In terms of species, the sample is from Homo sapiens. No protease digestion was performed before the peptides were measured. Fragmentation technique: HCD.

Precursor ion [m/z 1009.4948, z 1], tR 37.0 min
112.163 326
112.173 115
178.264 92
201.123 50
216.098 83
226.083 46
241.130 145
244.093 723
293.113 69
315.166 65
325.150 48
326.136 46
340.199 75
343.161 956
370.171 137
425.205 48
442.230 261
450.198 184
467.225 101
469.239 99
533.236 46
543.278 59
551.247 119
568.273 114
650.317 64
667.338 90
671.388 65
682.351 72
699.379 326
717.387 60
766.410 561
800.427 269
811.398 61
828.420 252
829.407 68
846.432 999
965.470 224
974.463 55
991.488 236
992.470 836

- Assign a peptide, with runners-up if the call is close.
  NEVVTREY
ID confidence: 99%

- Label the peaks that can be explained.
  467.225 -> y3, 568.273 -> y4, 667.338 -> y5, 766.410 -> y6, 244.093 -> b2, 343.161 -> b3, 442.230 -> b4, 543.278 -> b5, 699.379 -> b6, 828.420 -> b7, 293.113 -> y2-H2O, 551.247 -> y4-NH3, 650.317 -> y5-NH3, 425.205 -> b4-NH3, 682.351 -> b6-NH3, 811.398 -> b7-NH3, 216.098 -> a2, 315.166 -> a3, 671.388 -> a6, 800.427 -> a7, 991.488 -> precursor-H2O, 992.470 -> precursor-NH3, 201.123 -> int. VT

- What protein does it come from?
  Large ribosomal subunit protein eL31 (RPL31, P62899), residues 18 to 25.

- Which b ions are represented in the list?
  b2, b3, b4, b5, b6 and b7.

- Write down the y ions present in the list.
  y3, y4, y5 and y6.